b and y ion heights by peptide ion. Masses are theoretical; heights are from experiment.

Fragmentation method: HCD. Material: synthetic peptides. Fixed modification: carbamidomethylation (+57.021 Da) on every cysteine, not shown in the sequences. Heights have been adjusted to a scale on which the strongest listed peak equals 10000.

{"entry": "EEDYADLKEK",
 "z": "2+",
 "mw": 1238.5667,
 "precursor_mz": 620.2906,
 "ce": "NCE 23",
 "ms2": [[147.113,1848,"y1"],[259.092,4683,"b2"],[276.155,2386,"y2"],[374.119,3018,"b3"],[404.250,2166,"y3"],[433.735,4436,"y7++"],[491.248,5801,"y8++"],[517.334,4951,"y4"],[537.183,1045,"b4"],[555.769,3499,"y9++"],[608.220,919,"b5"],[632.361,6816,"y5"],[703.398,10000,"y6"],[723.247,1237,"b6"],[836.331,731,"b7"],[866.462,6040,"y7"],[964.426,373,"b8"],[981.489,9907,"y8"],[1093.468,1632,"b9"],[1110.531,151,"y9"]]}

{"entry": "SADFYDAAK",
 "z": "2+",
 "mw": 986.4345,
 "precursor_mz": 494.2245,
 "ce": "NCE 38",
 "ms2": [[147.113,10000,"y1"],[159.076,7676,"b2"],[218.150,3008,"y2"],[274.103,2410,"b3"],[289.187,3254,"y3"],[404.214,2620,"y4"],[567.277,2981,"y5"],[714.346,2747,"y6"],[829.373,2117,"y7"]]}

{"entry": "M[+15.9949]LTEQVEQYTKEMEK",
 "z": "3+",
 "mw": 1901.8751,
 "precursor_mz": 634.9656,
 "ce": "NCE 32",
 "ms2": [[147.113,6025,"y1"],[261.127,6172,"b2"],[276.155,1882,"y2"],[362.174,1072,"b3"],[407.196,1824,"y3"],[464.726,719,"y7++"],[528.755,978,"y8++"],[536.238,2018,"y4"],[593.276,2201,"y9++"],[619.276,1066,"b5"],[642.811,3298,"y10++"],[664.333,2468,"y5"],[706.840,3711,"y11++"],[765.381,4299,"y6"],[771.361,4097,"y12++"],[821.885,10000,"y13++"],[878.427,3037,"y14++"],[928.444,4919,"y7"],[1056.503,3105,"y8"],[1185.546,4822,"y9"],[1284.614,1743,"y10"]]}

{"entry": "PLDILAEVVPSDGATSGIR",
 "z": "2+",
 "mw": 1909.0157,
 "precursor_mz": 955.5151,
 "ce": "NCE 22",
 "ms2": [[175.119,75,"y1"],[326.171,463,"b3"],[439.255,893,"b4"],[552.339,1426,"b5"],[623.376,1217,"b6"],[661.363,374,"y7"],[752.419,1719,"b7"],[851.487,3586,"b8"],[950.556,5786,"b9"],[960.474,10000,"y10"],[1059.543,3850,"y11"],[1158.611,1490,"y12"],[1249.667,341,"b12"],[1287.654,1388,"y13"],[1358.691,1719,"y14"],[1471.775,516,"y15"]]}

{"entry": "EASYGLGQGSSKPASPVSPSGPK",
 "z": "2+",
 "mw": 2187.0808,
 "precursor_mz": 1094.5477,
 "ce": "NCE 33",
 "ms2": [[147.113,349,"y1"],[244.166,1758,"y2"],[288.119,626,"b3"],[301.187,2090,"y3"],[388.219,2188,"y4"],[485.272,6714,"y5"],[508.204,912,"b5"],[572.304,3120,"y6"],[621.288,459,"b6"],[755.897,379,"y16++"],[768.425,4468,"y8"],[784.407,1356,"y17++"],[840.949,704,"y18++"],[855.457,1797,"y9"],[869.460,1671,"y19++"],[926.494,563,"y10"],[950.992,856,"y20++"],[994.508,1078,"y21++"],[1023.547,10000,"y11"],[1151.642,801,"y12"],[1238.674,1075,"y13"],[1325.706,769,"y14"],[1382.727,2443,"y15"],[1510.786,589,"y16"],[1567.807,1821,"y17"]]}

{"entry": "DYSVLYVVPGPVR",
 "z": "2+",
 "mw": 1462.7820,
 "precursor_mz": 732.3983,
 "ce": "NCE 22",
 "ms2": [[175.119,127,"y1"],[279.098,817,"b2"],[366.130,1165,"b3"],[371.240,88,"y3"],[428.262,402,"y4"],[443.761,62,"y8++"],[465.198,1991,"b4"],[500.303,161,"y9++"],[525.314,10000,"y5"],[549.837,132,"y10++"],[578.282,2844,"b5"],[593.353,180,"y11++"],[624.383,5474,"y6"],[723.451,5010,"y7"],[741.345,1803,"b6"],[840.414,2112,"b7"],[886.515,8013,"y8"],[939.482,1577,"b8"],[999.599,5244,"y9"],[1036.535,101,"b9"],[1093.556,22,"b10"],[1098.667,505,"y10"],[1185.699,526,"y11"]]}

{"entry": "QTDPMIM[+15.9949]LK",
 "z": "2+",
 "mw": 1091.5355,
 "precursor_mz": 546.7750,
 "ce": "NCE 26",
 "ms2": [[147.113,1002,"y1"],[230.114,1520,"b2"],[260.197,1107,"y2"],[345.140,715,"b3"],[374.708,10000,"y6++"],[407.232,3608,"y3"],[432.222,1241,"y7++"],[520.316,2720,"y4"],[651.357,1886,"y5"],[748.410,8296,"y6"],[863.437,2920,"y7"],[964.484,960,"y8"]]}

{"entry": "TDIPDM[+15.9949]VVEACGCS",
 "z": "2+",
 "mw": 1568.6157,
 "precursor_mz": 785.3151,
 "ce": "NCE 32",
 "ms2": [[106.050,550,"y1"],[217.082,6592,"b2"],[266.081,10000,"y2"],[323.102,3174,"y3"],[330.166,1851,"b3"],[427.219,642,"b4"],[483.133,5762,"y4"],[554.170,2429,"y5"],[683.212,1656,"y6"],[689.281,1240,"b6"],[782.281,873,"y7"],[788.349,3164,"b7"],[887.418,2522,"b8"],[1016.461,1542,"b9"],[1087.498,930,"b10"]]}

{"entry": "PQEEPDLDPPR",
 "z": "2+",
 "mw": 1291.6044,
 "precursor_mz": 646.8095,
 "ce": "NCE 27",
 "ms2": [[175.119,571,"y1"],[226.119,2656,"b2"],[272.172,89,"y2"],[355.161,1246,"b3"],[369.224,10000,"y3"],[405.211,283,"y7++"],[484.204,2634,"b4"],[581.257,44,"b5"],[597.336,462,"y5"],[598.283,191,"y10++"],[696.284,308,"b6"],[712.362,123,"y6"],[809.415,3130,"y7"],[924.395,3359,"b8"],[938.458,977,"y8"],[1067.500,2666,"y9"],[1195.559,356,"y10"]]}

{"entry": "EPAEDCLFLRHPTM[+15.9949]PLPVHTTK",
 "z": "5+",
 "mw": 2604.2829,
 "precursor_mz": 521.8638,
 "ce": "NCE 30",
 "ms2": [[147.113,537,"y1"],[227.103,75,"b2"],[228.134,315,"y6+++"],[243.637,442,"y4++"],[248.160,278,"y2"],[298.140,136,"b3"],[341.698,791,"y6++"],[349.208,717,"y3"],[413.225,380,"y11+++"],[446.766,145,"y8++"],[486.267,1509,"y4"],[520.284,318,"y9++"],[522.917,261,"b13+++"],[548.640,115,"y14+++"],[585.336,507,"y5"],[597.663,599,"y15+++"],[619.334,362,"y11++"],[682.388,10000,"y6"],[727.043,550,"y18+++"],[770.057,322,"y19+++"],[822.456,271,"y14++"],[892.525,753,"y8"],[895.990,289,"y15++"]]}

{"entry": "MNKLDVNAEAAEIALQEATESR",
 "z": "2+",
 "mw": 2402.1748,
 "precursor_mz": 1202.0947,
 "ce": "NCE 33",
 "ms2": [[175.119,3279,"y1"],[246.091,2725,"b2"],[262.151,2266,"y2"],[374.186,2876,"b3"],[487.270,5088,"b4"],[492.241,2142,"y4"],[563.278,3594,"y5"],[602.297,4404,"b5"],[692.321,2286,"y6"],[701.365,3057,"b6"],[820.380,3936,"y7"],[933.464,4072,"y8"],[1004.501,6489,"y9"],[1015.488,1906,"b9"],[1079.553,2046,"y20++"],[1117.585,5771,"y10"],[1246.627,5586,"y11"],[1317.664,7197,"y12"],[1388.702,9531,"y13"],[1517.744,4971,"y14"],[1588.781,5425,"y15"],[1702.824,10000,"y16"],[1801.893,2854,"y17"],[1916.920,5796,"y18"]]}

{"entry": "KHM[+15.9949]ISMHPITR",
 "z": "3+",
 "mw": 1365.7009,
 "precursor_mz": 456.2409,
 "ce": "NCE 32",
 "ms2": [[175.119,3843,"y1"],[243.655,3576,"y4++"],[276.167,1584,"y2"],[312.185,1047,"y5++"],[389.251,1364,"y3"],[413.197,525,"b3"],[421.221,751,"y7++"],[477.763,647,"y8++"],[486.303,10000,"y4"],[551.281,639,"y9++"],[619.810,559,"y10++"],[623.362,1156,"y5"],[744.353,579,"b6"],[841.435,1304,"y7"],[954.519,604,"y8"]]}

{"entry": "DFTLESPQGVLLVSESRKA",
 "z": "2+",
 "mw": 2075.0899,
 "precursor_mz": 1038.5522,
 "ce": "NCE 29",
 "ms2": [[218.150,558,"y2"],[263.103,2410,"b2"],[364.150,8906,"b3"],[374.251,640,"y3"],[461.283,2489,"y4"],[477.234,2161,"b4"],[579.846,243,"y11++"],[590.326,1375,"y5"],[606.277,2905,"b5"],[643.875,334,"y12++"],[677.358,10000,"y6"],[692.401,7578,"y13++"],[693.309,2140,"b6"],[735.917,6968,"y14++"],[776.426,5073,"y7"],[790.362,223,"b7"],[800.439,2216,"y15++"],[856.981,3000,"y16++"],[889.510,4736,"y8"],[907.505,3813,"y17++"],[918.420,199,"b8"],[975.442,728,"b9"],[981.039,3086,"y18++"],[994.028,541,"b18++"],[1002.594,5830,"y9"],[1074.510,1545,"b10"],[1101.663,952,"y10"],[1158.684,3110,"y11"],[1187.594,635,"b11"],[1286.743,1010,"y12"],[1300.678,583,"b12"],[1383.795,8247,"y13"],[1399.747,426,"b13"],[1470.828,2634,"y14"],[1599.870,321,"y15"]]}